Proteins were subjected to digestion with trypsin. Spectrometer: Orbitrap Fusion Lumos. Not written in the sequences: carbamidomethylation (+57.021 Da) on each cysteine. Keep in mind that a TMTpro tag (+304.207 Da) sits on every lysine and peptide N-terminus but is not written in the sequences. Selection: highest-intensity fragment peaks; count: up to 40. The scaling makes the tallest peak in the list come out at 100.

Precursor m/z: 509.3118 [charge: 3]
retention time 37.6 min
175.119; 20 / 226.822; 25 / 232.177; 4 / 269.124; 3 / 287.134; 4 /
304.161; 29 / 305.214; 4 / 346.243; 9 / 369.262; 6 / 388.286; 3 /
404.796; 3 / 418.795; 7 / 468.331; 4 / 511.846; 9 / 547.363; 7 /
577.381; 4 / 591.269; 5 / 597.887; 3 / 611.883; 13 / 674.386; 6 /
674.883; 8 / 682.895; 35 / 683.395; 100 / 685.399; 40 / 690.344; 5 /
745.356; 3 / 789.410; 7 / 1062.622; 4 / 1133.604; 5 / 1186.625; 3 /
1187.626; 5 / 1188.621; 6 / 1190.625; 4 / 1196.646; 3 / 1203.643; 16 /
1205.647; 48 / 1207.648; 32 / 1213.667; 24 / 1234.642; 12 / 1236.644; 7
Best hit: KVVSAEER
Est. probability: 0.99
Modifications: only the fixed ones
Elemental formula: C54[13C]14H118N14[15N]4O20
Calculated monoisotopic mass: 1524.9121 Da
Error: +1.0 ppm
Explained intensity: 22%
Residues the ladder does not order: none
Matched peaks: 175.119 [y1] | 287.134 [y2-NH3] | 304.161 [y2] | 305.214 [tag ion] | 369.262 [b1²⁺] | 418.795 [b2²⁺] | 468.331 [b3²⁺] | 511.846 [b4²⁺] | 547.363 [b5²⁺] | 591.269 [y5] | 611.883 [b6²⁺] | 690.344 [y6] | 789.410 [y7]